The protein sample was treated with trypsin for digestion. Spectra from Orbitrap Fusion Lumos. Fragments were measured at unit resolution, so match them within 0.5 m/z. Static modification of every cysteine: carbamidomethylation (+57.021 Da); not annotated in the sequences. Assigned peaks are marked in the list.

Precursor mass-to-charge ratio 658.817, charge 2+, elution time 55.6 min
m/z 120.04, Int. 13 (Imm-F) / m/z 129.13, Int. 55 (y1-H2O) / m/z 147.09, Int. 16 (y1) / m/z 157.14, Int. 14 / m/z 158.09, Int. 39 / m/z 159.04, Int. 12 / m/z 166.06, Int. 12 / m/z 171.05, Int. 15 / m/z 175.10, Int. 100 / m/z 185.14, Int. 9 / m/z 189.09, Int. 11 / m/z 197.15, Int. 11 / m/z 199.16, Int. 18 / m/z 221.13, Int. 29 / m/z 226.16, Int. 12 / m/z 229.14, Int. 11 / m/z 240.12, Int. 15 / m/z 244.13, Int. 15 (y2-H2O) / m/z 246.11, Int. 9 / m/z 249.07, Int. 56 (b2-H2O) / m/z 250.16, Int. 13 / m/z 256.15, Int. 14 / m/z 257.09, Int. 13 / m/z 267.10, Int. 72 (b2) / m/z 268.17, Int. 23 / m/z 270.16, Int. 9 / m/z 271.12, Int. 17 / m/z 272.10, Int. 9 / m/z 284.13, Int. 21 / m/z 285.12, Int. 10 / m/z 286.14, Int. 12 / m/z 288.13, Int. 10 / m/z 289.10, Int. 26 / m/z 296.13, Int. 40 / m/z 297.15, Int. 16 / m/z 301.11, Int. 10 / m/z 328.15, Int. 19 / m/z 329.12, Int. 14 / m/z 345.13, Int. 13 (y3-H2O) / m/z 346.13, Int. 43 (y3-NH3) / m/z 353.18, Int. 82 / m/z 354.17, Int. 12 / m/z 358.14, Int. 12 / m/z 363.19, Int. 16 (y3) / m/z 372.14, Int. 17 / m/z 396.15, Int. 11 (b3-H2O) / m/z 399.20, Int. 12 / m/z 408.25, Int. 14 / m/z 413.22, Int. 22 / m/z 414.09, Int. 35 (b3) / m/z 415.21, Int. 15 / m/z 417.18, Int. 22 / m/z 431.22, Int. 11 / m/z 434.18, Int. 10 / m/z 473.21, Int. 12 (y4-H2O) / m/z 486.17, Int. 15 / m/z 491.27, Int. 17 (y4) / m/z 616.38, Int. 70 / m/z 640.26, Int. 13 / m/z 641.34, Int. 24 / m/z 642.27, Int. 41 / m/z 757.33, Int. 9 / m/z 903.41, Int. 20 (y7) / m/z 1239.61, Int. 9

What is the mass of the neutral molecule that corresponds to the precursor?
1315.619 Da, calculated as (m/z − 1.00728) × 2.

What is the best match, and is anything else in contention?
EHFPWEKTDK - near certain, 99%

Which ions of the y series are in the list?
y1, y3, y4 and y7.

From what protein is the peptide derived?
S-adenosylmethionine synthase (metK, P0A819), residues 364 to 373.

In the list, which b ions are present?
b2 and b3.

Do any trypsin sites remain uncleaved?
Yes; the enzyme missed 1, after K7.